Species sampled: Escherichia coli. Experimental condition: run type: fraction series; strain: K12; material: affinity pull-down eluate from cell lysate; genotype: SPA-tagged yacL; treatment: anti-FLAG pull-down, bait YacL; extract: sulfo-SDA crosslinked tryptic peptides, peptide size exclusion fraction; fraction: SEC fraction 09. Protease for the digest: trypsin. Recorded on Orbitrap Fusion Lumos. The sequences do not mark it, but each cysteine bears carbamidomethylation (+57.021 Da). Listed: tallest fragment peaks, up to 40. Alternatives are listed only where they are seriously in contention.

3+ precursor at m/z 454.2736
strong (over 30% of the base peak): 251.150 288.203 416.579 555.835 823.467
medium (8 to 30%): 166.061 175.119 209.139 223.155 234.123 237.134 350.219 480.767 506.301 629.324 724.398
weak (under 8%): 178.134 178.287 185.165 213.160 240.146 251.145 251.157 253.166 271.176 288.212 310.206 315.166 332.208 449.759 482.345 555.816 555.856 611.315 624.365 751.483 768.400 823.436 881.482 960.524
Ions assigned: y2 = 288.203, y9++ = 555.835, y10+++ = 416.579, b2 = 251.150, y8++ = 506.301, a2 = 223.155, int HV-CO = 209.139, y1 = 175.119, y5 = 629.324, b3 = 350.219, int HV = 237.134, y10++ = 624.365, int VL-CO = 185.165, y2-NH3 = 271.176, y7-NH3 = 881.482, y5-H2O = 611.315, int VLLR = 482.345, int VL = 213.160, y5++ = 315.166, b3-H2O = 332.208, y7++ = 449.759, y6-NH3 = 768.400
Peptide call: LHVLLRPEDLR - very high, 99%
Modified residues: none | Taxon: Escherichia coli | Observed mass: 1359.799 Da | Residues the ladder does not order: L5-R6, P7-D9